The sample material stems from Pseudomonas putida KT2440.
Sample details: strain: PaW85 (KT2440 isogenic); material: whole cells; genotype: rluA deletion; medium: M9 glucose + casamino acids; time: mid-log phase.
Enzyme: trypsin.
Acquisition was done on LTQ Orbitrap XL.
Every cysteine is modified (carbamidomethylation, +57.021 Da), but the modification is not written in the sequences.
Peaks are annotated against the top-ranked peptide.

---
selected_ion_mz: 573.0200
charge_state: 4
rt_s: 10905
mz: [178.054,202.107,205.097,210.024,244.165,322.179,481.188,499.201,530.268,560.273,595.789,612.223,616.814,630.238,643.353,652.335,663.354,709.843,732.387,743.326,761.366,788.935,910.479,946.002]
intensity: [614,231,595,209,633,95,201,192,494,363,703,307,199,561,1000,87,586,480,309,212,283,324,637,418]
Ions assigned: 244.17 (y2 +PK), 761.37 (y6), 530.27 (y9++ +GQL), 595.79 (y10++ +M), 652.34 (y11++ +L), 709.84 (y12++ +D), 499.20 (b4), 630.24 (b5 +M), 743.33 (b6 +L), 481.19 (b4-H2O), 612.22 (b5-H2O)
Candidate sequences:
- EHMTMLQDLMGQLHQDHPK (confidence 0.99)
Intensity explained: 43%; Bond coverage: 9 of 18; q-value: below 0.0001; Measured neutral mass: 2288.051 Da; Order not fixed by the main ion series: E1-T4, G11-L13, H14-H17, P18-K19